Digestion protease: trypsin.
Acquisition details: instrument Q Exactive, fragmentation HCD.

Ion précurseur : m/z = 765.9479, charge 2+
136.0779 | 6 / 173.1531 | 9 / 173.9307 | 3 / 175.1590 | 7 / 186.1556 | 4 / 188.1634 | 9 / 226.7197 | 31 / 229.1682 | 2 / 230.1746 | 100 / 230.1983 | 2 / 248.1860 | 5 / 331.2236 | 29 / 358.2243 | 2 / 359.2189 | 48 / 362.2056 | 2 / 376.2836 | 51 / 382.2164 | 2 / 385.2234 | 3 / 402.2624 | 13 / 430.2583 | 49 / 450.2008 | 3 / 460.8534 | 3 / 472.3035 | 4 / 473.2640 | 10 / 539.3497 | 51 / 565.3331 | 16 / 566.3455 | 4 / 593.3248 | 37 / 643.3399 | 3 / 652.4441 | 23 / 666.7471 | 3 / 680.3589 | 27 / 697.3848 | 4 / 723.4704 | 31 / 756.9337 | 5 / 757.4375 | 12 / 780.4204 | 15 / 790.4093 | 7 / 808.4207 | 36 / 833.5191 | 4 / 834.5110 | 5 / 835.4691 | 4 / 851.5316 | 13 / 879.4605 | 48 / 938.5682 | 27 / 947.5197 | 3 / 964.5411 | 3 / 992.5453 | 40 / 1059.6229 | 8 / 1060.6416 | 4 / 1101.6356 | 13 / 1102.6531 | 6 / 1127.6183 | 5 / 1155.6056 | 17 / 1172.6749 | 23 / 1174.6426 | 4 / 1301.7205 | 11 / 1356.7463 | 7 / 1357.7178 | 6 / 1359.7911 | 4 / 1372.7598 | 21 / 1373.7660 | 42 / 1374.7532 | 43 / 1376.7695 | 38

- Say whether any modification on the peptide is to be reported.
  Yes, the peptide has a TMT 6/10/11-plex tag on the N-terminus and a TMT 6/10/11-plex tag on K9.

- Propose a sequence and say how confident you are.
  (+229.16)-EAYSQALYK(+229.16)
Confidence: 0.99
Could also be: none

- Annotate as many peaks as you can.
  136.0779	imm(Y)
230.1746	tag ion
331.2236	a1
359.2189	b1
376.2836	y1
402.2624	a2
430.2583	b2
450.2008	internal AYSQ
539.3497	y2
565.3331	a3
566.3455	a3 iso1
593.3248	b3
680.3589	b4
723.4704	y4
757.4375	prec-NH3++
780.4204	a5
790.4093	b5-H2O
808.4207	b5
834.5110	y5-NH3
851.5316	y5
879.4605	b6
938.5682	y6
964.5411	a7
992.5453	b7
1101.6356	y7
1102.6531	y7 iso1
1127.6183	a8
1155.6056	b8
1172.6749	y8

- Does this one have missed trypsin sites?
  None.

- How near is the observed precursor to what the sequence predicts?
  We calculate m/z 765.9320, so the error is +20.7 ppm.

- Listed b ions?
  b1, b2, b3, b4, b5, b6, b7 and b8.

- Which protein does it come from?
  Glycerol-3-phosphate acyltransferase, chloroplastic (ATS1, Q43307), residues 418 to 426 (not unique: other genes encoding it, 3).